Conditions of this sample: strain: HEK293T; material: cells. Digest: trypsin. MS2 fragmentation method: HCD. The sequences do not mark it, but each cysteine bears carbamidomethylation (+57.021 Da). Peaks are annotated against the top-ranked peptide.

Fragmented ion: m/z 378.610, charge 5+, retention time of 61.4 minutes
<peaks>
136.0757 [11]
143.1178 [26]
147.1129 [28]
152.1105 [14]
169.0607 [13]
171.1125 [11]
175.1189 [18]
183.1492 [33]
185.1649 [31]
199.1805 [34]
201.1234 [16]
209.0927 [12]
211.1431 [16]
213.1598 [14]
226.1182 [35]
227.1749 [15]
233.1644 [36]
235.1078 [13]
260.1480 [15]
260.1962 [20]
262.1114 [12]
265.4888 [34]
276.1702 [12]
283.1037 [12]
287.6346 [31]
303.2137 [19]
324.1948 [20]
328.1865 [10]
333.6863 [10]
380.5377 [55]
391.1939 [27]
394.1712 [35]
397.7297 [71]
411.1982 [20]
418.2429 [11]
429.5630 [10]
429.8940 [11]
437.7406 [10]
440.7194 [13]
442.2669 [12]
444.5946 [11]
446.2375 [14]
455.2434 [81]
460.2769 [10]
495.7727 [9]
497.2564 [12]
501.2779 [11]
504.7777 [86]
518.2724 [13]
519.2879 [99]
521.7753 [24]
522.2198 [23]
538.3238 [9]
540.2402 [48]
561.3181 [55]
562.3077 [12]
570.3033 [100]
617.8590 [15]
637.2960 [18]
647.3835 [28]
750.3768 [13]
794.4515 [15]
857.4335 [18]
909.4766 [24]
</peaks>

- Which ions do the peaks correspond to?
  147.1129: y1, 303.2137: y2, 152.1105: y2++, 418.2429: y3, 519.2879: y4, 260.1480: y4++, 647.3835: y5, 324.1948: y5++, 794.4515: y6, 397.7297: y6++, 265.4888: y6+++, 909.4766: y7, 455.2434: y7++, 504.7777: y8++, 561.3181: y9++, 617.8590: y10++, 444.5946: y11+++, 501.2779: y4-H2O, 446.2375: y7-H2O++, 495.7727: y8-H2O++, 169.0607: b2-H2O, 283.1037: b3-H2O, 411.1982: b4-H2O, 540.2402: b5-H2O, 637.2960: b6-H2O, 750.3768: b7-H2O, 183.1492: int PI-CO, 185.1649: int LV-CO, 199.1805: int IL-CO, 211.1431: int PI, 213.1598: int LV, 227.1749: int IL, 276.1702: int FK, 328.1865: int LVD, 538.3238: int PILVD

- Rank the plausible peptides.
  {"EGNKEPILVDFKTDRK": "99%"}